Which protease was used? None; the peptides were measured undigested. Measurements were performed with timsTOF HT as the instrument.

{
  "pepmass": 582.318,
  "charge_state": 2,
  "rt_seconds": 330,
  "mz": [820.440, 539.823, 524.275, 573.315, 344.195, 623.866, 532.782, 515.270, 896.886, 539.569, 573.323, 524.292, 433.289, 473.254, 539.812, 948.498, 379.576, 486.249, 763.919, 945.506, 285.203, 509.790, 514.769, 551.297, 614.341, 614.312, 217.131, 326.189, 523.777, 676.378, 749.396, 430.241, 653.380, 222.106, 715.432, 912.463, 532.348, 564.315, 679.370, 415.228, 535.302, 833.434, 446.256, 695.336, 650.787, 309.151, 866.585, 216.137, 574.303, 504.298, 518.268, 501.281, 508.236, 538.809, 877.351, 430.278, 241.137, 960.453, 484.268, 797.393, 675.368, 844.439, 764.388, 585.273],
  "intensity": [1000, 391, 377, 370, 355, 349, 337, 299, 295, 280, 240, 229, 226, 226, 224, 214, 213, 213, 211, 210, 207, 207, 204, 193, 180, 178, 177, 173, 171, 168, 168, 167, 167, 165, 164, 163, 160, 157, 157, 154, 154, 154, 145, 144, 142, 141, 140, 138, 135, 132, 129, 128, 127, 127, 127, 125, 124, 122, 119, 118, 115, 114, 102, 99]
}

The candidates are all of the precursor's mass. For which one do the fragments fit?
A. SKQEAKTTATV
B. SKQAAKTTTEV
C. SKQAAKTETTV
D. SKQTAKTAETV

Selected: C, SKQAAKTETTV.

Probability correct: 99%
Fragment matches: {"b2": 216.137, "b3-H2O": 326.189, "b3": 344.195, "b4": 415.228, "b9(2+)": 473.254, "b10-H2O(2+)": 514.769, "b10-NH3(2+)": 515.270, "b10(2+)": 523.777, "y10(2+)": 538.809, "precursor-H2O(2+)": 573.315, "y7": 749.396, "y8": 820.440, "b8": 844.439, "b9": 945.506, "y9": 948.498}